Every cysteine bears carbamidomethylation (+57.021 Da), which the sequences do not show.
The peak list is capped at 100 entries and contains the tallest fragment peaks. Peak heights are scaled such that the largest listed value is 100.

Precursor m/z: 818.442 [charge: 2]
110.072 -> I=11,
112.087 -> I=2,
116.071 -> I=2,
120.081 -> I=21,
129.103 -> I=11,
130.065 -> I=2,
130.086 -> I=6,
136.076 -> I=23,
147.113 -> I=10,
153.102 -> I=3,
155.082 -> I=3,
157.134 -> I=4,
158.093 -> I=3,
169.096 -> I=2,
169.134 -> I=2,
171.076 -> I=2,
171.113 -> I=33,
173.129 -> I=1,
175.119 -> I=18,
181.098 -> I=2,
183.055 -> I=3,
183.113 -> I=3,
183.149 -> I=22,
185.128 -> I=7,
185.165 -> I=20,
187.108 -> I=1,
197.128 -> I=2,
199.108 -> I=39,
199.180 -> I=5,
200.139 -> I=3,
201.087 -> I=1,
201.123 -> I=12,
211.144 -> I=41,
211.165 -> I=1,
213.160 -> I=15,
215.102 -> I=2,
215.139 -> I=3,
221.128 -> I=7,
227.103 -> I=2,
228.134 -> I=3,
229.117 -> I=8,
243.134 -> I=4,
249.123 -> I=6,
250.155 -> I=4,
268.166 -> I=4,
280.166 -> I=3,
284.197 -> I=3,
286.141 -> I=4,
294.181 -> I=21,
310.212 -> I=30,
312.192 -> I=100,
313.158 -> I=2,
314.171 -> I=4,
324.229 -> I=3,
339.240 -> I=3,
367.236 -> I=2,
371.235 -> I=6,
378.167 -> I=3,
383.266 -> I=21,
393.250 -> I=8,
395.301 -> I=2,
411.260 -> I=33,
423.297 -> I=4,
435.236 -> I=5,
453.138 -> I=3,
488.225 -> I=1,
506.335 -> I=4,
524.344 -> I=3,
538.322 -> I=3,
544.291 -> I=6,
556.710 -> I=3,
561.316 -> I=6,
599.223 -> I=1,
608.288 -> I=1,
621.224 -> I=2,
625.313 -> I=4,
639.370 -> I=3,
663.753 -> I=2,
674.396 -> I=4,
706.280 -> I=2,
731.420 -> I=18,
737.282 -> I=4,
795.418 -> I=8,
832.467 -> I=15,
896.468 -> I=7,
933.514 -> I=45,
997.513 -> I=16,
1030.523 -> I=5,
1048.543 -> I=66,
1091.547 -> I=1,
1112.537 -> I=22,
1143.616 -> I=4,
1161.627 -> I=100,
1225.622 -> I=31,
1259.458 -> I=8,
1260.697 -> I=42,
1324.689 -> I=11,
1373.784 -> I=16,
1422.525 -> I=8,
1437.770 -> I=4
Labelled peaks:
R-NH3 immonium 112.087
y1-NH3 158.093
a2 171.113
y1 175.119
b2-H2O 181.098
b2 199.108
a3 284.197
b3-H2O 294.181
internal PLV 310.212
b3 312.192
a4 383.266
b4-H2O 393.250
b4 411.260
internal PLVL 423.297
y3 435.236
b5-H2O 506.335
b5 524.344
internal PLVLD 538.322
y4-CH4SO 561.316
y4-NH3 608.288
y4 625.313
b6 639.370
y5-CH4SO 674.396
y6-CH4SO 731.420
y6 795.418
y7-CH4SO 832.467
y7 896.468
y8-CH4SO 933.514
y8 997.513
y9-CH4SO 1048.543
y9 1112.537
y10-CH4SO 1161.627
y10 1225.622
y11-CH4SO 1260.697
y11 1324.689
y12-CH4SO 1373.784
y12 1437.770
ID: TPLVLDTTGLW[Trp->Kynurenin]LM[Oxidation]R
Probability: 90%
Mods: oxidation to kynurenine on W11 and oxidation on M13
Chemical formula: C73H122N18O22S
Theoretical neutral mass: 1634.8702 Da
Share of listed intensity explained: 67%
Bonds covered: 10 of 13
Measured neutral mass: 1634.869 Da

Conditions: The study covers Spodoptera frugiperda and Trichoplusia ni. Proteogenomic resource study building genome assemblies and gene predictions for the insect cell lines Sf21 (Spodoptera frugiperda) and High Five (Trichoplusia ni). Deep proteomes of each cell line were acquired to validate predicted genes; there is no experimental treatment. Sample details: strain: Sf21; material: cells; extract: tryptic peptides, high pH reversed-phase prefractionated; method: MaxQuant Andromeda peak list, HCD FTMS. Proteins were subjected to digestion with trypsin. Multiply charged fragments may be listed at their singly charged m/z, since the data were charge-deconvoluted.